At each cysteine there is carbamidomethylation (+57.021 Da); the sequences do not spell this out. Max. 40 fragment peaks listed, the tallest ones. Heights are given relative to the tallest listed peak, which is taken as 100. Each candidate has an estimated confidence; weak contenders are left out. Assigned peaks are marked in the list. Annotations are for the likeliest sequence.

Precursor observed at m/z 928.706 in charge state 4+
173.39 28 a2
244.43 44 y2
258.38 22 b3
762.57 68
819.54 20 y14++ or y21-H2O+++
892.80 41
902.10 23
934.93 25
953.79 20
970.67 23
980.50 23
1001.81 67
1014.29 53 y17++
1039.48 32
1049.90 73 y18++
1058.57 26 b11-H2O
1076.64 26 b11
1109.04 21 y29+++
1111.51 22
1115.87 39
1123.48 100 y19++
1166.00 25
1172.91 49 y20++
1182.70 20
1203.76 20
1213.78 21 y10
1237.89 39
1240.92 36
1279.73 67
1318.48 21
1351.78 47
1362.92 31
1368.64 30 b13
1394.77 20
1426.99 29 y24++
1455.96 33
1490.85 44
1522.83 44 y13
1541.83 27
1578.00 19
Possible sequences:
* TVGMVAGDEESYEVFAEIFDPVIKVRHNGYDPK (90%)
PTMs: none | Molecular formula: C167H251N41O53S | Theoretical neutral mass: 3710.7927 Da | Explained intensity: 41% | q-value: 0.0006 | From protein: Creatine kinase S-type, mitochondrial (CKMT2, A0A6J0TID5) | Location: 105-137 | Order taken from the database: T1-G3, V5-E9, E10-S11, Y12-E13, E17-D20, P21-I23, K24-D31, P32-K33

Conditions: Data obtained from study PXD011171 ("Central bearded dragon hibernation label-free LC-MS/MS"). Biological source: Pogona vitticeps. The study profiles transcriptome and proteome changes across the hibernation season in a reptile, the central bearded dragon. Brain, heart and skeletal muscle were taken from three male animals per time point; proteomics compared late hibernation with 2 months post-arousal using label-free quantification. The enzyme used for digestion was trypsin. The measurements were made on Orbitrap Fusion Lumos. Fragment masses are of low resolution, good to about 0.5 m/z.